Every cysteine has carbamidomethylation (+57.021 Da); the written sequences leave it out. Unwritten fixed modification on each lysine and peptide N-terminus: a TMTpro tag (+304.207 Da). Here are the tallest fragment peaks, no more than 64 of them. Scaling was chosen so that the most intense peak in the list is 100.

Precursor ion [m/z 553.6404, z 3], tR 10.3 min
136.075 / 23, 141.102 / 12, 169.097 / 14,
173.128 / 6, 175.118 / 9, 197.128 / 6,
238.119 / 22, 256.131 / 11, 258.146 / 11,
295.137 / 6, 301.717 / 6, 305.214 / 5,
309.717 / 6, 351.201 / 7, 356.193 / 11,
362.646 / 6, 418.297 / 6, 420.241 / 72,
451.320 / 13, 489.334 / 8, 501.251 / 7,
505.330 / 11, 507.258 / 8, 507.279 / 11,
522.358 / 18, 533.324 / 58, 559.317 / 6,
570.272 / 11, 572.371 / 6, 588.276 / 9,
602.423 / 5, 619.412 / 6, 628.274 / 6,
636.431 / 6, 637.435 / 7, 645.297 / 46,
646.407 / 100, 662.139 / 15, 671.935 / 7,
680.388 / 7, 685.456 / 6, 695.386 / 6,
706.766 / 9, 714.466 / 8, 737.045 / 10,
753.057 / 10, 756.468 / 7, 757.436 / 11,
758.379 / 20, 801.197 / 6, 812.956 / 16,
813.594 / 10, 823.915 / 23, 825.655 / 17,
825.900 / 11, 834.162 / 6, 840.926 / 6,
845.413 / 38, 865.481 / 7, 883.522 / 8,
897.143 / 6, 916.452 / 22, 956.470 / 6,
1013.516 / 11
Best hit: DLLPASLGSYYR
Chance of being right: 0.99
Chemical formula: C70[13C]7H120N16[15N]2O22; Calculated mass: 1657.9000 Da; Backbone bonds with an ion: 10 of 11; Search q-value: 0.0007; Protein match: Receptor-type tyrosine-protein phosphatase gamma (PTPRG, P23470); Position in protein: 240-251; Neutral mass: 1657.899 Da; Stretches of unproven order: none
Assignments:
646.407: b3
420.241: b1
533.324: b2
645.297: y5
845.413: y7
136.075: immonium Y
916.452: y8
238.119: int PAS-H2O
758.379: y6
169.097: int PA
141.102: int PA-CO
256.131: int PAS
570.272: y4-H2O
1013.516: y9
258.146: int SLG
505.330: a2
175.118: y1
588.276: y4
507.258: y9 2+
883.522: b6-H2O
501.251: y3
628.274: y5-NH3
305.214: intact tag

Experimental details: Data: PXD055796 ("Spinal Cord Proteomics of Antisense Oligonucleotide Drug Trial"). The biological material was derived from Homo sapiens. Peptides were produced with trypsin as the protease. Fragmentation by HCD; spectra measured on Orbitrap Astral.